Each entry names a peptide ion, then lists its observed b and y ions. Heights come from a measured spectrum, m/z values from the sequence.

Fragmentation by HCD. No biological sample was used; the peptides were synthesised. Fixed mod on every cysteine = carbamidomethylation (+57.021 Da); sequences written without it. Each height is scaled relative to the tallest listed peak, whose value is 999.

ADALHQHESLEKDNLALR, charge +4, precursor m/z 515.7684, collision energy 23
175.119:17 = y1
187.071:186 = b2
258.108:137 = b3
288.203:50 = y2
351.201:27 = y6^2+
359.240:138 = y3
371.193:38 = b4
387.188:157 = b7^2+
415.248:20 = y7^2+
429.902:24 = y11^3+
451.709:235 = b8^2+
472.324:38 = y4
475.588:40 = y12^3+
479.769:22 = y8^2+
492.236:71 = b13^3+
495.225:60 = b9^2+
508.251:98 = b5
518.274:161 = y13^3+
530.250:35 = b14^3+
536.311:65 = y9^2+
551.767:16 = b10^2+
563.960:587 = y14^3+
567.945:27 = b15^3+
579.828:388 = y10^2+
586.367:63 = y5
601.655:372 = y15^3+
616.289:46 = b11^2+
625.334:999 = y16^3+
644.349:225 = y11^2+
663.676:503 = y17^3+
680.336:30 = b12^2+
701.394:40 = y6
712.878:27 = y12^2+
773.369:46 = b7
776.908:22 = y13^2+
845.437:20 = y14^2+

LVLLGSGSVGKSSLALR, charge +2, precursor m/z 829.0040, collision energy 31
175.119:117 = y1
213.160:655 = b2
288.203:38 = y2
326.244:678 = b3
359.240:37 = y3
439.328:60 = b4
496.349:32 = b5
509.306:28 = y10^2+
537.817:34 = y11^2+
559.356:38 = y5
581.333:119 = y12^2+
583.381:10 = b6
609.844:381 = y13^2+
646.388:161 = y6
666.386:601 = y14^2+
722.928:999 = y15^2+
727.435:28 = b8
772.462:140 = y16^2+
774.483:66 = y7
826.503:11 = b9
831.505:450 = y8
930.573:137 = y9
1017.605:136 = y10
1074.627:275 = y11
1161.659:241 = y12
1218.680:929 = y13
1331.764:262 = y14
1444.848:111 = y15
1482.889:13 = b16

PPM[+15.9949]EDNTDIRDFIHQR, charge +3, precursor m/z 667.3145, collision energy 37
175.119:143 = y1
195.113:12 = b2
303.178:38 = y2
342.148:10 = b3
440.236:60 = y3
486.262:30 = y7^2+
542.804:999 = y8^2+
553.320:40 = y4
600.318:34 = y9^2+
650.841:21 = y10^2+
700.389:135 = y5
707.863:233 = y11^2+
765.376:103 = y12^2+
815.416:95 = y6
829.898:198 = y13^2+
903.415:55 = y14^2+
916.335:32 = b8
951.942:11 = y15^2+
1084.601:10 = y8

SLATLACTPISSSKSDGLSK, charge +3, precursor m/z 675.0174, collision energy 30
147.113:588 = y1
201.123:999 = b2
234.145:199 = y2
272.160:308 = b3
373.208:188 = b4
404.250:142 = y4
603.322:736 = y12^2+
653.846:348 = y13^2+
733.861:431 = y14^2+
769.380:953 = y15^2+
825.922:354 = y16^2+
876.446:314 = y17^2+
995.500:275 = y10
1205.637:794 = y12

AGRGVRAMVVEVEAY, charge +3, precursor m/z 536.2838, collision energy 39
129.066:8 = b2
182.081:999 = y1
253.118:226 = y2
285.167:14 = b3
299.183:13 = b6^2+
400.221:24 = b8^2+
449.756:56 = b9^2+
499.290:76 = b10^2+
563.811:618 = b11^2+
597.358:7 = b6
613.345:157 = b12^2+
677.867:340 = b13^2+
713.385:31 = b14^2+
1126.615:15 = b11
1225.683:5 = b12

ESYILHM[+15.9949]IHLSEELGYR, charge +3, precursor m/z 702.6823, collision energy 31
175.119:242 = y1
217.082:255 = b2
380.145:303 = b3
395.204:161 = y3
493.229:66 = b4
508.288:232 = y4
552.278:205 = y9^2+
570.779:75 = b9^2+
637.330:224 = y5
682.337:356 = y11^2+
750.867:775 = y12^2+
766.373:310 = y6
807.409:586 = y13^2+
853.405:999 = y7
863.951:279 = y14^2+
945.483:170 = y15^2+
966.489:609 = y8
1103.548:352 = y9
1216.632:180 = y10

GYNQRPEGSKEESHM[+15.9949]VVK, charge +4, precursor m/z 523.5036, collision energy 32
147.113:134 = y1
173.128:16 = y3^2+
221.092:115 = b2
246.181:56 = y2
335.135:18 = b3
345.250:15 = y3
358.692:27 = y6^2+
416.208:27 = y11^3+
423.199:28 = b7^2+
487.734:37 = y8^2+
488.223:50 = b13^3+
491.573:31 = y13^3+
495.225:21 = b9^2+
543.607:50 = y14^3+
551.782:16 = y9^2+
582.922:27 = b15^3+
586.293:130 = y15^3+
619.295:148 = b5
623.794:37 = b11^2+
623.808:37 = y11^2+
624.307:999 = y16^3+
629.344:15 = y5
688.330:25 = y12^2+
716.376:23 = y6
731.831:31 = b13^2+
736.856:87 = y13^2+
845.419:54 = y7
974.461:40 = y8

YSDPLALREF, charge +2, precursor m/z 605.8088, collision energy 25
166.086:46 = y1
251.103:222 = b2
295.129:15 = y2
366.130:279 = b3
374.721:9 = y6^2+
423.248:600 = y7^2+
451.230:130 = y3
463.182:35 = b4
480.761:202 = y8^2+
523.269:21 = b9^2+
524.277:7 = y9^2+
564.314:235 = y4
576.266:49 = b5
635.351:319 = y5
647.304:80 = b6
748.435:142 = y6
760.388:37 = b7
845.488:999 = y7
916.489:35 = b8
960.515:419 = y8
1045.531:25 = b9
1047.547:210 = y9

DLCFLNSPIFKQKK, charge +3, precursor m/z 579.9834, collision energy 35
147.113:300 = y1
229.118:524 = b2
275.208:221 = y2
339.719:51 = y5^2+
389.149:481 = b3
396.261:26 = y6^2+
403.266:234 = y3
444.787:432 = y7^2+
488.303:336 = y8^2+
531.361:288 = y4
536.217:58 = b4
545.324:579 = y9^2+
601.866:845 = y10^2+
675.401:999 = y11^2+
678.430:460 = y5
755.416:991 = y12^2+
791.514:103 = y6
888.567:910 = y7
975.599:393 = y8
1089.641:450 = y9
1202.726:177 = y10

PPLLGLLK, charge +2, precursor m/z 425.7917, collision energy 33
147.113:392 = y1
260.197:147 = y2
308.197:102 = b3
373.281:35 = y3
377.265:680 = y7^2+
421.281:87 = b4
430.302:212 = y4
478.302:152 = b5
543.386:370 = y5
591.386:390 = b6
656.471:263 = y6
704.471:100 = b7
753.523:999 = y7

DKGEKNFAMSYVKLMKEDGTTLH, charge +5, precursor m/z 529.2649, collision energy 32
156.077:999 = y1
244.129:52 = b2
269.161:75 = y2
279.648:8 = b5^2+
301.151:12 = b3
336.669:26 = b6^2+
370.208:42 = y3
410.203:17 = b7^2+
424.892:39 = y11^3+
430.193:67 = b4
445.722:22 = b8^2+
450.725:70 = y8^2+
457.915:17 = y12^3+
471.256:24 = y4
500.250:26 = b13^3+
511.242:40 = b9^2+
512.269:23 = y13^3+
516.245:56 = y9^2+
528.278:115 = y5
541.280:69 = y14^3+
554.758:25 = b10^2+
558.288:88 = b5
572.787:124 = y10^2+
584.960:101 = y15^3+
608.639:90 = y16^3+
624.323:16 = b16^3+
636.290:18 = b11^2+
636.834:157 = y11^2+
643.305:82 = y6
657.662:31 = y17^3+
672.331:25 = b6
686.369:73 = y12^2+
767.900:50 = y13^2+
772.347:52 = y7
811.416:132 = y14^2+
876.937:51 = y15^2+
900.442:47 = y8
912.455:31 = y16^2+
1031.483:31 = y9
1144.567:19 = y10